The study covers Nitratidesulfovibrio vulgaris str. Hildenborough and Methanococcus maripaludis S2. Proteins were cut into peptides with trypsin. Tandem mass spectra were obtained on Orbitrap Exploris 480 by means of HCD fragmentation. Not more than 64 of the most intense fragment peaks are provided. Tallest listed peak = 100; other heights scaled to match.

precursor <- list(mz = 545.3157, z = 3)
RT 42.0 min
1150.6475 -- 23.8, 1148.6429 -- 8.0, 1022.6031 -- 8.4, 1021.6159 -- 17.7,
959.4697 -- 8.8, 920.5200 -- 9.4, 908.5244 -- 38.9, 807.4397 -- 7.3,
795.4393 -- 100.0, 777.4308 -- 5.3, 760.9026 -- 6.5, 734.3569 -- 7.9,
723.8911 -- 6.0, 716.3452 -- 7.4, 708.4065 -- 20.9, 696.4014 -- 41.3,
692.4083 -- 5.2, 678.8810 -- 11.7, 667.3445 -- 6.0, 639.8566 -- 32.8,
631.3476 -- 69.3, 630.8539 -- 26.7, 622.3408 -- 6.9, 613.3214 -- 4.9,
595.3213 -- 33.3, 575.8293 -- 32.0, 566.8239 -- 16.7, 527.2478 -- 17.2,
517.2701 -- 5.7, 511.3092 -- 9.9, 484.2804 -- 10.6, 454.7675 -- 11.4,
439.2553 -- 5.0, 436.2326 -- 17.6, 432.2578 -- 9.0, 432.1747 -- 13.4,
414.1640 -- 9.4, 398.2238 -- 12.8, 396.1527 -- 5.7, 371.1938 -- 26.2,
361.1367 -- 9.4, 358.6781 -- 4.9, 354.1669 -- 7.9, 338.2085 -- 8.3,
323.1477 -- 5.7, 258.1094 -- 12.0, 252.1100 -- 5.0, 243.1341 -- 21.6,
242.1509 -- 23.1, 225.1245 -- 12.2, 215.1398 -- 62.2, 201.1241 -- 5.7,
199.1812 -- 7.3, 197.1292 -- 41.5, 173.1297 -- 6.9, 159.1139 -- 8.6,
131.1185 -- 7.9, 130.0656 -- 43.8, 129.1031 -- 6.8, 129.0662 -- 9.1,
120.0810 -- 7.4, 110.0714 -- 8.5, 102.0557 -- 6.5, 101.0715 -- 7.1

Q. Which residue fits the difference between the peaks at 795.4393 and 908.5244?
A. The separation is 113.0851, consistent with leucine or isoleucine (L/I) at residue mass 113.0841.

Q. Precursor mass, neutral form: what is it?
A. 1632.925 Da, from (m/z − 1.00728) × 3.

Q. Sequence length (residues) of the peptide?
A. Length: 13 residues.

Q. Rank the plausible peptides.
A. EILQELISIYREK (secure, 99%)

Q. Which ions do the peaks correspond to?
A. 432.2578 [y3 +REK]; 595.3213 [y4 +Y]; 708.4065 [y5 +I]; 795.4393 [y6 +S]; 398.2238 [y6++]; 908.5244 [y7 +I]; 454.7675 [y7++]; 1021.6159 [y8 +L]; 511.3092 [y8++]; 1150.6475 [y9 +E]; 575.8293 [y9++]; 639.8566 [y10++ +Q]; 696.4014 [y11++ +L]; 243.1341 [b2 +EI]; 484.2804 [b4 +LQ]; 613.3214 [b5 +E]; 129.1031 [y1-H2O]; 777.4308 [y6-H2O]; 566.8239 [y9-H2O++]; 630.8539 [y10-H2O++]; 631.3476 [y10-NH3++]; 225.1245 [b2-H2O]; 338.2085 [b3-H2O]; 102.0557 [a1]; 215.1398 [a2]; 173.1297 [int(IS-CO)]; 201.1241 [int(IS)]; 242.1509 [int(LQ)]; 258.1094 [int(QE)]; 371.1938 [int(LQE)]; 101.0715 [imm(Q)]

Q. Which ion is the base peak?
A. At m/z 795.4393: y6, corresponding to the last 6 residues (SIYREK), charge 1+.

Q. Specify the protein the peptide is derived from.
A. CBS domain-containing protein (MMP0052, Q6M165, Methanococcus maripaludis), residues 9 to 21.